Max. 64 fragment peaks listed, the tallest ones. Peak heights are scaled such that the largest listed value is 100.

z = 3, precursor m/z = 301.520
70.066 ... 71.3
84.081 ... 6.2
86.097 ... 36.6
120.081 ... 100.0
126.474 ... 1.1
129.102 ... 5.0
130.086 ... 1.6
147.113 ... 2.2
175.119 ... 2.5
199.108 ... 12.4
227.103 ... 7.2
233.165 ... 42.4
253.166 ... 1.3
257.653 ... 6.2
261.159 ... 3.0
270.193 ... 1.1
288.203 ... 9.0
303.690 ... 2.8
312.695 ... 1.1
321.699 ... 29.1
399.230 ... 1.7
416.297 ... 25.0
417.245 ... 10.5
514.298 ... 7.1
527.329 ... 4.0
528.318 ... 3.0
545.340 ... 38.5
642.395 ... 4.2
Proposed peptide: FLPELRK
Estimated probability: 99%
Could also be: none
Mods: none
Monoisotopic mass: 901.5385 Da
Matched intensity: 90%
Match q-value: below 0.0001
Protein: SEC7 domain-containing protein (SMACR_03809, A0A8S9A345)
Residues: 1575-1581
Residues whose order the peaks leave open: F1-L2, L5-R6
Marked peaks: {"imm(P)": 70.066, "imm(K-NH3)": 84.081, "imm(L/I)": 86.097, "imm(F)": 120.081, "y1-H2O": 129.102, "y1-NH3": 130.086, "y1": 147.113, "internal PE-CO": 199.108, "internal PE": 227.103, "a2": 233.165, "b2": 261.159, "internal LR": 270.193, "y5-H2O 2+": 312.695, "y5 2+": 321.699, "y3": 416.297, "y4-H2O": 527.329, "y4-NH3": 528.318, "y4": 545.340, "y5": 642.395}

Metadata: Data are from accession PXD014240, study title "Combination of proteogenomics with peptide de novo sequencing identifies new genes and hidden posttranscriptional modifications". Material from Sordaria macrospora was analysed. Sample conditions: strain: R19027 (wild type); genotype: wild type; genome: PRJNA391581; material: mycelium; time: 7 days; medium: BMM liquid medium; method: trypsin digestion, pH 8. The digesting enzyme was trypsin.